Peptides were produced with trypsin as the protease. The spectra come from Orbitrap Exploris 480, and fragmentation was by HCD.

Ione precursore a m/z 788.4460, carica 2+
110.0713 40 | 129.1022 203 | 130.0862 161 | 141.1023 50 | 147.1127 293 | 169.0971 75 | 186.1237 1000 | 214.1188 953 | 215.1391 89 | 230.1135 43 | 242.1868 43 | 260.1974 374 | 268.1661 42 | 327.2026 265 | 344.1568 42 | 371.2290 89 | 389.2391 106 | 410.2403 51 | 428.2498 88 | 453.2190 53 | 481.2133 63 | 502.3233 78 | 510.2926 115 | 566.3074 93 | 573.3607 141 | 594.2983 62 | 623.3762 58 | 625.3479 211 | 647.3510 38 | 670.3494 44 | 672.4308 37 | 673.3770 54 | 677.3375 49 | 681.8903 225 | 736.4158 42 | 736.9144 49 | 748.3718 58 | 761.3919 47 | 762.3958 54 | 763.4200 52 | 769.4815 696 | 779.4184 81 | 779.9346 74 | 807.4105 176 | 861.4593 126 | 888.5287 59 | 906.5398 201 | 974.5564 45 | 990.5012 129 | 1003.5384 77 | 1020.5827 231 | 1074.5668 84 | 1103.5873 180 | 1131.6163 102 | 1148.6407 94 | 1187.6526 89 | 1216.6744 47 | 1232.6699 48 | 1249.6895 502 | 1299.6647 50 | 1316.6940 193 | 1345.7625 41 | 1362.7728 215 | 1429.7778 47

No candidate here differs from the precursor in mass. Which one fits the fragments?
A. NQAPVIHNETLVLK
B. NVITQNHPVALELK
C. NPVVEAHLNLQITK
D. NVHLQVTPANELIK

B: NVITQNHPVALELK. Matched fragment ions of the b and y series: 4 for A, 24 for B, 3 for C and 9 for D.

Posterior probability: 99%
Ion assignments:
- y1 +K, 147.11
- y2 +L, 260.20
- y3 +E, 389.24
- y4 +L, 502.32
- y5 +A, 573.36
- y6 +V, 672.43
- y7 +P, 769.48
- y8 +H, 906.54
- y9 +N, 1020.58
- y10 +Q, 1148.64
- y11 +T, 1249.69
- y11^2, 625.35
- y12 +I, 1362.77
- y12^2, 681.89
- b2 +NV, 214.12
- b3 +I, 327.20
- b4 +T, 428.25
- b6 +QN, 670.35
- b7 +H, 807.41
- b9 +PV, 1003.54
- b10 +A, 1074.57
- b11 +L, 1187.65
- b12 +E, 1316.69
- b13 +L, 1429.78
- y1-18, 129.10
- y1-17, 130.09
- y2-18, 242.19
- y3-18, 371.23
- y8-18, 888.53
- y10-17, 1131.62
- y10-17^2, 566.31
- y11-17, 1232.67
- y12-17^2, 673.38
- b4-18, 410.24
- b12-17, 1299.66
- a2, 186.12
- a7, 779.42
- p-17^2, 779.93
- internal IT, 215.14
- internal TQ, 230.11
- internal PVA, 268.17
- internal TQN, 344.16
- internal TQNH, 481.21
- internal PVALE, 510.29
- internal PVALEL, 623.38
- H immonium, 110.07